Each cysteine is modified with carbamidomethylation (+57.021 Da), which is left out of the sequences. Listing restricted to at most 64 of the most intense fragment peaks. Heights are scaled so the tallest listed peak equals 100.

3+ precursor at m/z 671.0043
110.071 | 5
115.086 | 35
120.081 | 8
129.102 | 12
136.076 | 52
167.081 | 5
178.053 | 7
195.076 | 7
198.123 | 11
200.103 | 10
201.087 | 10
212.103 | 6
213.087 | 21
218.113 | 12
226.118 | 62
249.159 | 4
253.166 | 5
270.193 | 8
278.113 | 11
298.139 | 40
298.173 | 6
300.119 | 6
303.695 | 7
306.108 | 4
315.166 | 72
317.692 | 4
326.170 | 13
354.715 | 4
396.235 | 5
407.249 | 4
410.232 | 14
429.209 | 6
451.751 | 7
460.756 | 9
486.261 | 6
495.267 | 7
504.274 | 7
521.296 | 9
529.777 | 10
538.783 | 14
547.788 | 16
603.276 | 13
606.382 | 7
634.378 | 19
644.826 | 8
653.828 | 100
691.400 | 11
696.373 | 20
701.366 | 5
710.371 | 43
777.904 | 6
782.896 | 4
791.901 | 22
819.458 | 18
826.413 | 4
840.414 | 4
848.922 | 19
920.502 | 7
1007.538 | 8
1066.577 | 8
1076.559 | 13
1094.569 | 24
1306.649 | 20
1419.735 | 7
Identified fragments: 218.113 y2 +QA | 315.166 y3 +P | 429.209 y4 +N | 270.193 b2 +LR | 407.249 b3 +H | 521.296 b4 +N | 634.378 b5 +I | 317.692 b5++ | 691.400 b6 +G | 819.458 b7 +Q | 410.232 b7++ | 920.502 b8 +T | 460.756 b8++ | 1007.538 b9 +S | 504.274 b9++ | 1094.569 b10 +S | 547.788 b10++ | 1306.649 b12 +PD | 653.828 b12++ | 1419.735 b13 +I | 710.371 b13++ | 791.901 b14++ +Y | 848.922 b15++ +N | 200.103 y2-H2O | 201.087 y2-NH3 | 298.139 y3-NH3 | 253.166 b2-NH3 | 451.751 b8-H2O++ | 495.267 b9-H2O++ | 1076.559 b10-H2O | 538.783 b10-H2O++ | 644.826 b12-H2O++ | 701.366 b13-H2O++ | 782.896 b14-H2O++ | 840.414 b15-NH3++ | 606.382 a5 | 1066.577 a10 | 198.123 internal PQ-CO | 212.103 internal NP | 213.087 internal PD | 226.118 internal PQ | 278.113 internal YN | 300.119 internal SPD | 326.170 internal PDI | 603.276 internal PDIYN | 110.071 H immonium | 136.076 Y immonium
Candidate sequences: {"LRHNIGQTSSPDIYNPQA": "very high, 99%"}
Modifications: none
Backbone bonds with an ion: 14 of 17
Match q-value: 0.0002
Source protein: Glycinin G1 (GY1, P04776)
Location: 321-338
Taxon: Glycine max
Stretches of unproven order: L1-R2, P11-D12, Q17-A18

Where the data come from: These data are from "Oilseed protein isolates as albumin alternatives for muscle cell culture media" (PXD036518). Conditions of this sample: organism: Glycine max; material: soybean protein isolate; extract: alkaline extraction, acid precipitation, soluble at pH 7.2, ultrafiltration 3 kDa. The proteins had been digested by trypsin. Spectra were acquired by HCD fragmentation; the instrument was Orbitrap Exploris 480.